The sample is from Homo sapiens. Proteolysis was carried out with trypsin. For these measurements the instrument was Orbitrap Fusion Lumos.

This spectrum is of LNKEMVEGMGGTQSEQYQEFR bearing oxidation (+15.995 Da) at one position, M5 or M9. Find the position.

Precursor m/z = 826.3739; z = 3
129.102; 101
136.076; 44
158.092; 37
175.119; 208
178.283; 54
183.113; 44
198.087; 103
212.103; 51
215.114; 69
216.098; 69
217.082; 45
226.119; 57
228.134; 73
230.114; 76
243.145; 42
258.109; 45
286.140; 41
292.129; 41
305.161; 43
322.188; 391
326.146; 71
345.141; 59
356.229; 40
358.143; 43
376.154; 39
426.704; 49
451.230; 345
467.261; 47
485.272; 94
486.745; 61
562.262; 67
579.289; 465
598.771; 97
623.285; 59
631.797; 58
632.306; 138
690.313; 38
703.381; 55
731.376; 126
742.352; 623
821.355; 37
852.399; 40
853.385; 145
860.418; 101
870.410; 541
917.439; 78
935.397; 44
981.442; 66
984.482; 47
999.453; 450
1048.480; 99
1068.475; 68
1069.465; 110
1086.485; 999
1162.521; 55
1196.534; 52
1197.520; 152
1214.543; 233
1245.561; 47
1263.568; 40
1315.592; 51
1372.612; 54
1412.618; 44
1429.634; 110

The ions b5 at 632.306, b6 at 731.376 and b7 at 860.418 fit M5 and not M9. Site assignment: M5 (LNKEM[Oxidation]VEGMGGTQSEQYQEFR).

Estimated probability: 99%
Assigned peaks: y1 175.119 | y2 322.188 | y3 451.230 | y3(2+) 226.119 | y4 579.289 | y5 742.352 | y6 870.410 | y7 999.453 | y8 1086.485 | y9 1214.543 | y10 1315.592 | y11 1372.612 | y12 1429.634 | b2 228.134 | b3 356.229 | b4 485.272 | b5 632.306 | b6 731.376 | b7 860.418 | b8 917.439 | b9 1048.480 | b11 1162.521 | b12 1263.568 | y1-NH3 158.092 | y2-NH3 305.161 | y4-NH3 562.262 | y6-H2O 852.399 | y6-NH3 853.385 | y6-H2O(2+) 426.704 | y7-H2O 981.442 | y8-H2O 1068.475 | y8-NH3 1069.465 | y9-H2O 1196.534 | y9-NH3 1197.520 | y9-H2O(2+) 598.771 | y12-NH3 1412.618 | b4-H2O 467.261 | b9-CH4SO 984.482 | b12-H2O 1245.561 | b12-H2O(2+) 623.285 | a6 703.381 | internal QS-H2O 198.087 | internal TQ-H2O 212.103 | internal QS 216.098 | internal SE 217.082 | internal TQ 230.114 | internal NK 243.145 | internal EQ 258.109 | internal VEG 286.140 | internal QY 292.129 | internal QSE 345.141 | internal EM[Oxidation]V-H2O 358.143 | internal EM[Oxidation]V 376.154 | Imm-Y 136.076